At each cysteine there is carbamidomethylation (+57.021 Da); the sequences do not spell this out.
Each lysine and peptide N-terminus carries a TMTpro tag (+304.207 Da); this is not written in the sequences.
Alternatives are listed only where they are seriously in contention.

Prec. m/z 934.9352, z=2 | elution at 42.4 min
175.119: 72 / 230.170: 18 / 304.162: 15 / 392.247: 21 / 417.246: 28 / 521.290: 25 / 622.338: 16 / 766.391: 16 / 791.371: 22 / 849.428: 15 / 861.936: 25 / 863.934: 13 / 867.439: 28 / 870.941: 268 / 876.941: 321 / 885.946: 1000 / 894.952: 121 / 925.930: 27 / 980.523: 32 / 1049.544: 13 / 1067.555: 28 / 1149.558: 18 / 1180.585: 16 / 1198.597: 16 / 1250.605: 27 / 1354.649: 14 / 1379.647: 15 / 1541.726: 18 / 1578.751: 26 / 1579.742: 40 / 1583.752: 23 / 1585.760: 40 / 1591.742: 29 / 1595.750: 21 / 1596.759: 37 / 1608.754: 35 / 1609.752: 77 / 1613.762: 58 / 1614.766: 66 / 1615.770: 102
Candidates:
  SETGSTISMSS(+79.97)LER: 0.55
  SETGSTISMS(+79.97)SLER: 0.40
The fragments leave the site open.
From protein: Adhesion G protein-coupled receptor B3 (ADGRB3, O60242); Residues: 1401-1414; Organism: Homo sapiens
Ions assigned for the leading candidate:
175.119  y(1)
304.162  y(2)
392.247  b(1)
417.246  y(3)
521.290  b(2)
622.338  b(3)
766.391  b(5)
791.371  y(7)-H3PO4
849.428  b(6)-H2O
867.439  b(6)
885.946  precursor-H3PO4²⁺
925.930  precursor-H2O²⁺
980.523  b(7)
1049.544  b(8)-H2O
1067.555  b(8)
1149.558  y(11)-H3PO4
1180.585  b(9)-H2O
1198.597  b(9)
1250.605  y(12)-H3PO4
1354.649  b(11)-H3PO4
1379.647  y(13)-H3PO4

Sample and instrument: Taxon: Homo sapiens. The sample: run type: fraction series; extract: Fe-NTA phosphopeptide enrichment; fraction: 19. Proteins were cut into peptides with trypsin. Acquired on Orbitrap Ascend with HCD.